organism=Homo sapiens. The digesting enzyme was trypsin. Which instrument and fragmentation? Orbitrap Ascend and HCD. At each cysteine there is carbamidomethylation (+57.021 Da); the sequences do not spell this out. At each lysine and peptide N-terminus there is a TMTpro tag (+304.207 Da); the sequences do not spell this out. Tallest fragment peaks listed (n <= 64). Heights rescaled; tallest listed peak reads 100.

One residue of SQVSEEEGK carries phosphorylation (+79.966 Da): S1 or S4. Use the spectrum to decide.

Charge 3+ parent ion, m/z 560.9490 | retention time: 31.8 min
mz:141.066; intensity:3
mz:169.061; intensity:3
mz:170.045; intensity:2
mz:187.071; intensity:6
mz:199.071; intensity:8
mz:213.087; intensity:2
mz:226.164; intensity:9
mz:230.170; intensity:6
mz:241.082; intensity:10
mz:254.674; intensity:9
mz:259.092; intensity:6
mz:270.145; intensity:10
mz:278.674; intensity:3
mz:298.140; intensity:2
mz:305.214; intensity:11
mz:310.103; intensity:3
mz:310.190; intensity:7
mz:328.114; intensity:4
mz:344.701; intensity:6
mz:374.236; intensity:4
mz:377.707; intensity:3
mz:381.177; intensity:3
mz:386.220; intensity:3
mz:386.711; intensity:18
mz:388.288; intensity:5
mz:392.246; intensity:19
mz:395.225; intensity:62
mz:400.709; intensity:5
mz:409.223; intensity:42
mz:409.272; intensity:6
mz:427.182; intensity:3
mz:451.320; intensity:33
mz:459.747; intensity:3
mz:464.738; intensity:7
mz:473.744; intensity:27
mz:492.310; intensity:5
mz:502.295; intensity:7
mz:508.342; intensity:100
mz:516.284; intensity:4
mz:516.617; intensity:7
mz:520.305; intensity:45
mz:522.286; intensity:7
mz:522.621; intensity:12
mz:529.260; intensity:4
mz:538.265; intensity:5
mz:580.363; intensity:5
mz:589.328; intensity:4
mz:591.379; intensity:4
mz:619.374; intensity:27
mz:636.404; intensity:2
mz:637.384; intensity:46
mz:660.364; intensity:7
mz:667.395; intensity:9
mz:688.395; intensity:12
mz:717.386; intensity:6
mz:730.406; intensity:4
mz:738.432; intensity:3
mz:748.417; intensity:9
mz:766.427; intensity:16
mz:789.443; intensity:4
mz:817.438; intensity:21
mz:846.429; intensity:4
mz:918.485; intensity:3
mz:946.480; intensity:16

The site is S4, and the peptide is written SQVS[Phospho]EEEGK. With the modification on S4 there is a fit to b1 at 392.246 and b2 at 520.305; with it on S1 there is not.

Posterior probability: 99%
Fragment ions: 169.06 is internal EG-H2O, 187.07 is internal EG, 226.16 is y1^2, 241.08 is internal EE-H2O, 254.67 is y2^2, 259.09 is internal EE, 305.21 is tag ion, 310.19 is y3-H2O^2, 392.25 is b1, 451.32 is y1, 492.31 is a2, 502.30 is b2-H2O, 508.34 is y2, 520.31 is b2, 591.38 is a3, 619.37 is b3, 637.38 is y3, 688.40 is b4-H3PO4, 748.42 is y4-H2O, 766.43 is y4, 817.44 is b5-H3PO4, 946.48 is b6-H3PO4